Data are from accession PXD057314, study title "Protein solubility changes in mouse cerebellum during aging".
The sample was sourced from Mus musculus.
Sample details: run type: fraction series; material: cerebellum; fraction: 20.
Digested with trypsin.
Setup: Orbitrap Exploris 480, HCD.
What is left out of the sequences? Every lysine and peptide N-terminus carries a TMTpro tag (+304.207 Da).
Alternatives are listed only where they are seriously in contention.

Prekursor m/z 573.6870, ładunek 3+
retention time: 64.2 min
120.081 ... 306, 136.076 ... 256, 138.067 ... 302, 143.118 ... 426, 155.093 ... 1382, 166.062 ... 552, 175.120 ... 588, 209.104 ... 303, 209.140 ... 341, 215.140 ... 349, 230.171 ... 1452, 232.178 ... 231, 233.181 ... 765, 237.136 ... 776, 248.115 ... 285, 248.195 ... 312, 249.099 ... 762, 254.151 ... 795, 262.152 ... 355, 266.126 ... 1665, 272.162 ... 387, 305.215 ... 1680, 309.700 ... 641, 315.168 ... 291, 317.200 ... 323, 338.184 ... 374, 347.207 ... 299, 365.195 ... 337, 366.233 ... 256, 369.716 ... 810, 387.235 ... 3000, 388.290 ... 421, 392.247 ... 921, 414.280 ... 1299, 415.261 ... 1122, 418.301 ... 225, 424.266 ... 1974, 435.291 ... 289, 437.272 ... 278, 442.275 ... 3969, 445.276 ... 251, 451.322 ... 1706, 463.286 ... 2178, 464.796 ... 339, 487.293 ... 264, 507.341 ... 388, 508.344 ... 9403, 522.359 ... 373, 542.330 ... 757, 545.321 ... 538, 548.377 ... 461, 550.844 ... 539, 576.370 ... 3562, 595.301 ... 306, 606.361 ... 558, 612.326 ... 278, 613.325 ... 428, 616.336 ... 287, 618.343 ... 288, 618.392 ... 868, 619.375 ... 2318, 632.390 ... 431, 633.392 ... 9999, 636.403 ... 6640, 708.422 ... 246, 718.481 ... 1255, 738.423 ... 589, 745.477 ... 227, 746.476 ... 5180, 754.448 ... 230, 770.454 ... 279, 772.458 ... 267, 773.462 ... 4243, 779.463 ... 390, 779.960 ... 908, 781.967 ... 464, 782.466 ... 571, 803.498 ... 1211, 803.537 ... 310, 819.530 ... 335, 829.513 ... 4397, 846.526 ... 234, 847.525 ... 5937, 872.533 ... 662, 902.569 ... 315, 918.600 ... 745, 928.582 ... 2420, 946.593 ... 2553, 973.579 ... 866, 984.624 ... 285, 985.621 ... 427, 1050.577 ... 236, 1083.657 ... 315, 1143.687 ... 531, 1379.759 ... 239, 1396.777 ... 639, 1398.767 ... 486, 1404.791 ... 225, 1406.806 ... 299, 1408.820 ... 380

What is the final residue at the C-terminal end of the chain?
K, lysine.

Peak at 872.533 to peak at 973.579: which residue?
Observed 101.046, residue mass 101.048, matched to threonine (T).

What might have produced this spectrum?
SALGITVHQGK
Chance of being right: 0.99

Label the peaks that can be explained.
mz,ion
633.39,b4+
508.34,y2+
636.40,y3+
847.53,b6+
746.48,b5+
829.51,b6-H2O+
773.46,y4+
576.37,b3+
387.24,y4++
946.59,b7+
928.58,b7-H2O+
619.38,y3-NH3+
463.29,b2+
451.32,y1+
305.22,intact tag
266.13,internal HQ
718.48,a5+
392.25,b1+
618.39,y3-H2O+
973.58,y6+
254.15,internal GIT-H2O
237.14,internal VH
542.33,b8++
918.60,a7+
872.53,y5+
606.36,b9++
1143.69,y8+
548.38,a3+
272.16,internal GIT
338.18,internal TVH
215.14,internal IT
209.14,internal VH-CO
365.20,internal VHQ
819.53,a6+
1083.66,b8+
435.29,a2+
487.29,y6++
445.28,b2-H2O+

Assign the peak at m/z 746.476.
At m/z 746.476: b5+, corresponding to the first 5 residues (SALGI), charge 1+.